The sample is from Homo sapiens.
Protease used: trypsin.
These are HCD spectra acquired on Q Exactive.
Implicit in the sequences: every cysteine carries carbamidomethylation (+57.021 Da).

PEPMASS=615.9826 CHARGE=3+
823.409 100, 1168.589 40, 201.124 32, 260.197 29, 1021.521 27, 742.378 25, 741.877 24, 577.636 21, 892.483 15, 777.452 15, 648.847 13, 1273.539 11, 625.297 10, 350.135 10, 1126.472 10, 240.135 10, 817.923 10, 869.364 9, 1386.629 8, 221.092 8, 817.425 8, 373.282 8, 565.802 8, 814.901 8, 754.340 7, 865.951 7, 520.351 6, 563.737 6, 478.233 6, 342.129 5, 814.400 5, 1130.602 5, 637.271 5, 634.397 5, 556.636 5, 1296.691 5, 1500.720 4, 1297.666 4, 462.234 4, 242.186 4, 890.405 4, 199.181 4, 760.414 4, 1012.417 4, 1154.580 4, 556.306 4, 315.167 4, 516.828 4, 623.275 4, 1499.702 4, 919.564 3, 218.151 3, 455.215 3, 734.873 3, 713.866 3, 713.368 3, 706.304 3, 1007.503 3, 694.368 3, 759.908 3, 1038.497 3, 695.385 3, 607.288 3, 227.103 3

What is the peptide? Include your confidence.
SIYGEKFEDE(me)NFILK
Posterior probability: 90%

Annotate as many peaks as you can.
b2 at 201.124, int YG at 221.092, y2-H2O at 242.186, y2 at 260.197, int GEK at 315.167, int YGE at 350.135, y3 at 373.282, int GEKF at 462.234, int YGEK at 478.233, y4 at 520.351, y5 at 634.397, y10++ at 648.847, y11++ at 713.368, y11++ 13C at 713.866, y12++ at 741.877, y12++ 13C at 742.378, y6 at 777.452, y13-H2O++ at 814.400, y13-NH3++ at 814.901, y13++ at 823.409, y7 at 892.483, y8 at 1021.521, y9 at 1168.589, y10 at 1296.691

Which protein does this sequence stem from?
Peptidyl-prolyl cis-trans isomerase A (PPIA, P62937), residues 77 to 91.